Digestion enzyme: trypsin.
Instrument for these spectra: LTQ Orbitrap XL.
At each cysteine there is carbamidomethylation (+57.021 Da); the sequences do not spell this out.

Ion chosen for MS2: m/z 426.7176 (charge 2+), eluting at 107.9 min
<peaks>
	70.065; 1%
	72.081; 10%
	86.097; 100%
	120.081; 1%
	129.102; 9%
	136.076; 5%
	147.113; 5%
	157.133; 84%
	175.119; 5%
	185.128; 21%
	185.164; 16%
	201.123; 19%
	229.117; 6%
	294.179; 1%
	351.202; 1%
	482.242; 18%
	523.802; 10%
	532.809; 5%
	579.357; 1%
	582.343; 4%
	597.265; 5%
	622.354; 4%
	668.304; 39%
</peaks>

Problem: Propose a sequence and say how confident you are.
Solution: ALADMGFK
Confidence: 0.99
Other contenders: none

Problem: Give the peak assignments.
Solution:
immonium L/I: 86.097
immonium F: 120.081
y1-H2O: 129.102
y1: 147.113
a2: 157.133
b2: 185.128
y2: 294.179
y3: 351.202
y4: 482.242
y5: 597.265
y6: 668.304

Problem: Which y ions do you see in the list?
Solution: y1, y2, y3, y4, y5 and y6.

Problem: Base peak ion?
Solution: m/z 86.097 is assigned as immonium L/I, that is, the immonium ion of leucine or isoleucine.

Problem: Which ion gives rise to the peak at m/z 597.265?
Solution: The signal at m/z 597.265 corresponds to y5, namely the last 5 residues (DMGFK), charge 1+.

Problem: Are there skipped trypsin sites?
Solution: None were missed.